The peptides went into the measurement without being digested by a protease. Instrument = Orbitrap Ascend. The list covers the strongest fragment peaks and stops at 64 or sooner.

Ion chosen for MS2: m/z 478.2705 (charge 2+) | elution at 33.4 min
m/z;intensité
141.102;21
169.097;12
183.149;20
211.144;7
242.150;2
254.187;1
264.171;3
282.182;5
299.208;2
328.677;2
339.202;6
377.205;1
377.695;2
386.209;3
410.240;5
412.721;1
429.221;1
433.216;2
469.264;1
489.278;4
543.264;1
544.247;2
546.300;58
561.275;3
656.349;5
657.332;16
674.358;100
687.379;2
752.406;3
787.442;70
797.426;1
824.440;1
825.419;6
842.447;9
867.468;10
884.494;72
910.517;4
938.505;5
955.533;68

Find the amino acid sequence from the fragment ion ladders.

Charge 2+ and m/z 478.2705 put the neutral mass of the precursor at 954.526 Da.

Here is the y series, read from the C-terminus and starting from water plus a proton (19.018):
y ion 489.278: +470.260 = a stretch of undetermined residues
y ion 546.300: +57.022 = G
y ion 674.358: +128.058 = Q
y ion 787.442: +113.084 = L/I
y ion 884.494: +97.052 = P
Intact peptide (MH+) less the final y ion: 71.04 = A

b ions, from the N-terminus, starting at a proton (1.007):
b2 169.097: +168.090 = tentatively A + P, order unknown
b3 282.182: +113.085 = L/I
b4 410.240: +128.058 = Q
b ion 824.440: +414.200 = a stretch of undetermined residues
From: last b ion; to: whole peptide (MH+ - H2O); difference: 113.08 = L/I

From b 824.440, y 489.278 and the neutral mass: 357.18 = a stretch of undetermined residues

Reading, N- to C-terminus: APLQG(357.18 Da)L (unresolved stretches are given as masses). L stands for leucine or isoleucine, which have the same mass.

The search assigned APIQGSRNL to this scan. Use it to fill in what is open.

- SRN: calculated 357.176, observed 357.18
Its calculated mass is 954.525 Da, and the precursor gives 954.526.

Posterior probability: 0.99
Ion assignments: [(141.102, "a2"), (169.097, "b2"), (183.149, "internal PI-CO"), (211.144, "internal PI"), (242.150, "internal IQ"), (254.187, "a3"), (264.171, "b3-H2O"), (282.182, "b3"), (328.677, "y6-H2O^2"), (339.202, "internal PIQ"), (410.240, "b4"), (412.721, "b8^2"), (429.221, "internal QGSR"), (469.264, "prec-H2O^2"), (489.278, "y4"), (546.300, "y5"), (656.349, "y6-H2O"), (657.332, "y6-NH3"), (674.358, "y6"), (787.442, "y7"), (824.440, "b8"), (867.468, "y8-NH3"), (884.494, "y8"), (955.533, "prec")]